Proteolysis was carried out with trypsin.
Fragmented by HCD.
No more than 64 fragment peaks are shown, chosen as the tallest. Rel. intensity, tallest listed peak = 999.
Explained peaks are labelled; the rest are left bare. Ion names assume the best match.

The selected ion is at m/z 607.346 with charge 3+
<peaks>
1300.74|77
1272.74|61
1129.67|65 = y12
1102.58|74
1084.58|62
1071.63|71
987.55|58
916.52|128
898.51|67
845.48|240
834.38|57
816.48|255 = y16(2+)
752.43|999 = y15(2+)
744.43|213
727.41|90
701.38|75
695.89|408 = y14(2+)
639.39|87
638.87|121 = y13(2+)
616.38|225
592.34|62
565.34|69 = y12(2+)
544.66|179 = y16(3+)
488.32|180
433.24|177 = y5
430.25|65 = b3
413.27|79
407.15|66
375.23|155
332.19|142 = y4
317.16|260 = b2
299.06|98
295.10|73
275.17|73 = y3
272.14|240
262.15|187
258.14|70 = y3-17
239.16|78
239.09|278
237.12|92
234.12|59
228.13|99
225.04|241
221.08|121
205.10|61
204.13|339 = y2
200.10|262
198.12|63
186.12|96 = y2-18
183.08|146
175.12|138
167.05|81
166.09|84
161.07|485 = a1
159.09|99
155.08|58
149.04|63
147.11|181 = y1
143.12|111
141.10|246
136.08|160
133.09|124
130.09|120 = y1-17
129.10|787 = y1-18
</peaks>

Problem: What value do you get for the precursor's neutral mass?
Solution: First m/z − 1.00728, then × 3: 1819.016 Da.

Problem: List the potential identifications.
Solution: [+57.0215]-MKLNFSGLRALVTGAGK
Assignment confidence: 85%
Runners-up: something else (prob. 15%)